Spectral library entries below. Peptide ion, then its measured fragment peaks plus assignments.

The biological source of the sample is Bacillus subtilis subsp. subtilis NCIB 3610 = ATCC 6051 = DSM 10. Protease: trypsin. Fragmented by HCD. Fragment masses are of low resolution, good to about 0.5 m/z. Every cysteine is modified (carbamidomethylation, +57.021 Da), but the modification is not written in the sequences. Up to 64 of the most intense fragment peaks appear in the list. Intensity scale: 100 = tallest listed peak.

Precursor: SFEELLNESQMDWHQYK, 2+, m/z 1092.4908
207.11: 92.1 <a2>
217.06: 47.9 <b2-H2O>
226.06: 34.5
227.10: 28.6
231.15: 45.1
235.06: 100.0 <b2>
244.09: 34.0
249.26: 30.5
259.08: 86.7
262.09: 29.4
266.05: 43.1
268.50: 30.3
276.08: 29.7
277.07: 39.7
300.22: 29.2
303.26: 57.0
310.11: 42.0 <y2>
316.11: 70.6
333.11: 29.2
354.15: 28.8
364.07: 79.2 <b3>
365.23: 35.5
372.13: 49.6
377.10: 32.7
387.09: 57.0
406.17: 49.2
415.22: 76.5
421.16: 47.0
438.14: 32.6 <y3>
439.21: 30.3
454.22: 34.4
455.34: 38.7
486.18: 83.3
493.09: 93.5 <b4>
494.13: 53.4
505.36: 46.9
529.28: 34.3
562.27: 31.8
567.80: 29.4
575.41: 51.2
576.11: 30.5
578.28: 29.0 <a5>
585.20: 46.1
588.17: 46.6 <b5-H2O>
589.23: 28.5
606.26: 50.4 <b5>
614.09: 33.7
652.02: 36.3
677.20: 40.8
687.29: 30.7
740.43: 33.9
761.29: 46.2 <y5>
762.34: 73.1
819.17: 28.6
849.30: 42.3
876.33: 32.9 <y6>
886.41: 44.6
1008.64: 28.1
1029.13: 38.7
1045.75: 28.3
1076.62: 28.6
1084.12: 36.9
1119.28: 31.2
1153.57: 51.6
P(correct): 0.99